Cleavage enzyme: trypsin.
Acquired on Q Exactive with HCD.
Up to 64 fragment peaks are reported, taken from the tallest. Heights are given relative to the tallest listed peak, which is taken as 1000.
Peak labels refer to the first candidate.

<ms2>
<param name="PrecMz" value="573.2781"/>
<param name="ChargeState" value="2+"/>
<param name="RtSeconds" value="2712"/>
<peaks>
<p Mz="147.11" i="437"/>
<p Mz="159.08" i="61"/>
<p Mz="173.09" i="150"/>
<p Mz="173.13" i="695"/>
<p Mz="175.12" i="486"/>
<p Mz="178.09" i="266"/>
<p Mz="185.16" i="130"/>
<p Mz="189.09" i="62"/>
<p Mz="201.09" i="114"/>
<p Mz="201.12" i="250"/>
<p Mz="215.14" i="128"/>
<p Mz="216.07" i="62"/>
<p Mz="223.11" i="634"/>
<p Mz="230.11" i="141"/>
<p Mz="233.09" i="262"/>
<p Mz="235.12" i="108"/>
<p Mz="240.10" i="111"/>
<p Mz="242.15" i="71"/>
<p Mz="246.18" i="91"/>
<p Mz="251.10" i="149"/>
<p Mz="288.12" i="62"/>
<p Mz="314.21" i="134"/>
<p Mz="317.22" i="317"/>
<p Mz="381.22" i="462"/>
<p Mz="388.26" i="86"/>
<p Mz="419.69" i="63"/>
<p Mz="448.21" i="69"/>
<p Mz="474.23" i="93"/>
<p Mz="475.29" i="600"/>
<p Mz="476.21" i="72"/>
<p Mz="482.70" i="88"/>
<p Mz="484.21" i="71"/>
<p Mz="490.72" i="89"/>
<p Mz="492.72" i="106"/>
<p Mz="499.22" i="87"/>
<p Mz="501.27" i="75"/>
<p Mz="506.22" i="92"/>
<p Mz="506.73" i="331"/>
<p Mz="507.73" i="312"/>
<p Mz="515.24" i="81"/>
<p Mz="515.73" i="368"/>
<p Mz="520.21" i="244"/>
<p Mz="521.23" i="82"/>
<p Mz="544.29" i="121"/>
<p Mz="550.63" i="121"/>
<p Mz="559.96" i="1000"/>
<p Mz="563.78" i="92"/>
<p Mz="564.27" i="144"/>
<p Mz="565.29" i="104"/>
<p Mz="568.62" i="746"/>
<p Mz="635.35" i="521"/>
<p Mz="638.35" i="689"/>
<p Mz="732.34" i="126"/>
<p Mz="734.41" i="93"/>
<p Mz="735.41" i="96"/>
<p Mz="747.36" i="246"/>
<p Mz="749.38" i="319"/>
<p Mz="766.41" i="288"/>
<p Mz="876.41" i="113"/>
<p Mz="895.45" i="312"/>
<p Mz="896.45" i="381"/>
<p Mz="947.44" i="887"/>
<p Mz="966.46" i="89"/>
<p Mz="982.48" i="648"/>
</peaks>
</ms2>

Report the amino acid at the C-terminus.
Lysine (K)

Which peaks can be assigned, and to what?
m/z 147.11: y1
m/z 246.18: y2
m/z 317.22: y3
m/z 388.26: y4
m/z 475.29: y5
m/z 638.35: y6
m/z 766.41: y7
m/z 895.45: y8
m/z 982.48: y9
m/z 251.10: b2
m/z 749.38: y7-NH3
m/z 233.09: b2-H2O
m/z 223.11: a2
m/z 564.27: precursor-H2O 2+
m/z 230.11: int. SAA
m/z 242.15: int. AAV

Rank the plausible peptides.
YSEQYSAAVK [99%]

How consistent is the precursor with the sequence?
That is an error of +1.4 ppm, since the calculated m/z is 573.2773.

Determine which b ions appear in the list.
b2.

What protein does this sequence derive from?
Dystonin (Dst, A0A8I5ZQD4), residues 1531 to 1540.

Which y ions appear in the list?
y1, y2, y3, y4, y5, y6, y7, y8 and y9.